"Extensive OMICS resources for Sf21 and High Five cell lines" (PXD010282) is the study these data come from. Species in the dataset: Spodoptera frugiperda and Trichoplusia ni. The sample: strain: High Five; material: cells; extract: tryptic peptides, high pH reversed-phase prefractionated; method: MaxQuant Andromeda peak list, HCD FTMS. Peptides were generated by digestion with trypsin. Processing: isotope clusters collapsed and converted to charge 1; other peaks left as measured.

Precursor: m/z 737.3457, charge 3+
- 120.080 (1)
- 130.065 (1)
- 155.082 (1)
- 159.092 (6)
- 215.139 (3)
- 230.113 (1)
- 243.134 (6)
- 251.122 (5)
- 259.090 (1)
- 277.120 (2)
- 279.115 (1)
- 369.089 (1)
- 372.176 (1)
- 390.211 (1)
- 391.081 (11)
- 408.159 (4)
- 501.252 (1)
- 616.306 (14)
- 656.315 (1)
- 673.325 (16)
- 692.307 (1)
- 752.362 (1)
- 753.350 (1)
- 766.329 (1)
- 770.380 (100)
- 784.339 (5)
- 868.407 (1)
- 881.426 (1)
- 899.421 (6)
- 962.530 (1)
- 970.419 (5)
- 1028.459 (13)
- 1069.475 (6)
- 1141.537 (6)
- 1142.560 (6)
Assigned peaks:
| m/z | ion |
|---|---|
| 390.211 | y3 |
| 616.306 | y5 |
| 673.325 | y6 |
| 770.380 | y7 |
| 899.421 | y8 |
| 1028.459 | y9 |
| 1141.537 | y10 |
| 279.115 | b2 |
| 408.159 | b3 |
| 784.339 | b6 |
| 970.419 | b7 |
| 1069.475 | b8 |
| 752.362 | y7-H2O |
| 753.350 | y7-NH3 |
| 881.426 | y8-H2O |
| 766.329 | b6-H2O |
| 251.122 | a2 |
| 155.082 | internal-PG |
| 215.139 | internal-LE-CO |
| 230.113 | internal-TQ |
| 243.134 | internal-LE |
| 277.120 | internal-FE |
| 372.176 | internal-LEE |
| 120.080 | F immonium |
| 159.092 | W immonium |
Call: MFEFTQWVLEEPGPENTR
Reliability: almost certain, 99%
Modified residues: none
Theoretical neutral mass: 2209.0150 Da
Intensity explained: 89%
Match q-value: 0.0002
Precursor neutral mass: 2209.015 Da
Stretches of unproven order: M1-F2, F4-Q6, P14-E15, N16-R18